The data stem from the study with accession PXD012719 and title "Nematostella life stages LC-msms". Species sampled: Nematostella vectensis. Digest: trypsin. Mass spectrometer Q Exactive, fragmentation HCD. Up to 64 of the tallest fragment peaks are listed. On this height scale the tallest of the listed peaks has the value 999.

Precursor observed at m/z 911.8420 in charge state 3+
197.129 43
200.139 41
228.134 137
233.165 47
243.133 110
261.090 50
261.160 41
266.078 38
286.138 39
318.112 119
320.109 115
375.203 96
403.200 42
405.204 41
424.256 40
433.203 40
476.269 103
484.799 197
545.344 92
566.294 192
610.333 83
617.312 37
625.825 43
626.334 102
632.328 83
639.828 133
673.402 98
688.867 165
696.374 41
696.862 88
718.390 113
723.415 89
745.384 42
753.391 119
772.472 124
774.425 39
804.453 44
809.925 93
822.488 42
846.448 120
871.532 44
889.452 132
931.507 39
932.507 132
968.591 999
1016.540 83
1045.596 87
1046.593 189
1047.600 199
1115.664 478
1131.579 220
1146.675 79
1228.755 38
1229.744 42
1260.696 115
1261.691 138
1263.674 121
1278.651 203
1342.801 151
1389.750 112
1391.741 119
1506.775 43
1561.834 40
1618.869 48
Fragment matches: PV internal (197.129), IN-CO internal (200.139), IN internal (228.134), FI-CO internal (233.165), b2+ (243.133), FI internal (261.160), GLD internal (286.138), FIN internal (375.203), PVVQ internal (424.256), y8++ (484.799), y4+ (545.344), b10++ (566.294), PVVQW internal (610.333), b11++ (639.828), y5+ (673.402), b12++ (696.374), b6+ (718.390), PVVQWL internal (723.415), b13++ (753.391), y6+ (772.472), b14++ (809.925), b7+ (846.448), y7+ (871.532), y8+ (968.591), b9+ (1016.540), y9+ (1115.664), b10+ (1131.579), y10+ (1228.755), b11+ (1278.651), y11+ (1342.801), b12+ (1391.741), b14+ (1618.869)
Ranking:
- LEPHQIQGLDFINIFPVVQWLVK [0.99]
Bond coverage: 14 of 22
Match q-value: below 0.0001
From protein: Coiled-coil domain-containing protein 93 (NEMVEDRAFT_v1g90329, A7RQW5)
Observed mass: 2732.504 Da
Order taken from the database: L1-E2, P3-I6, G8-L9, W20-K23